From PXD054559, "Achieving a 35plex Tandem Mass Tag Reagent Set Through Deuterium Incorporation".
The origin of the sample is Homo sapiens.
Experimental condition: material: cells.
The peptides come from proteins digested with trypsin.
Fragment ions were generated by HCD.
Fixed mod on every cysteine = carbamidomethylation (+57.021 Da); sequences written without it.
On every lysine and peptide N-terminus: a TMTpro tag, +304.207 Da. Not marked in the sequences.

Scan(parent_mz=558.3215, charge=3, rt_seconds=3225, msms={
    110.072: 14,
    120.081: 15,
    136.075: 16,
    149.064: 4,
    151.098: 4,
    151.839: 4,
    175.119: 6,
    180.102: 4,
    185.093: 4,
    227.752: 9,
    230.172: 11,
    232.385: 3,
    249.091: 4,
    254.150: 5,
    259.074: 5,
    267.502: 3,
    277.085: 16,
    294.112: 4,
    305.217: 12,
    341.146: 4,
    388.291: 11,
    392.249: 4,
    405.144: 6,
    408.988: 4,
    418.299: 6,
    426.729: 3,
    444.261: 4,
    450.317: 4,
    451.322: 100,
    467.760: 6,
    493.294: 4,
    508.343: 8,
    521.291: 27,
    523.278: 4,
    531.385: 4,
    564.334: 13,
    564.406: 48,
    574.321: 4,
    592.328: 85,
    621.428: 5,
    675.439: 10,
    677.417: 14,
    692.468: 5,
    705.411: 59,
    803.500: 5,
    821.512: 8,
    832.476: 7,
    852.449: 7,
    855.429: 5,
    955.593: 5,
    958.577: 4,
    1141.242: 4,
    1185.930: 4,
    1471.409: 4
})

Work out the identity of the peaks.
y1 +K at 451.322, y2 +L at 564.406, y3 +Q at 692.468, y4 +E at 821.512, b1 +S at 392.249, b2 +E at 521.291, b3 +A at 592.328, b4 +I at 705.411, b5 +M[+15.9949] at 852.449, y3-NH3 at 675.439, y4-H2O at 803.500, b3-H2O at 574.321, a2 at 493.294, a3 at 564.334, a4 at 677.417, int M[+15.9949]E-CO at 249.091, int M[+15.9949]E-H2O at 259.074, int M[+15.9949]E at 277.085, int M[+15.9949]EQ at 405.144, cleaved tag at 305.217

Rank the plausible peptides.
SEAIM[+15.9949]EQLK - 99%

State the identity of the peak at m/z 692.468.
Ion: y3. m/z: 692.468. Corresponds to the last 3 residues (QLK), charge 1+.

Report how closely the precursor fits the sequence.
A theoretical m/z of 558.3194 puts the error at +3.8 ppm.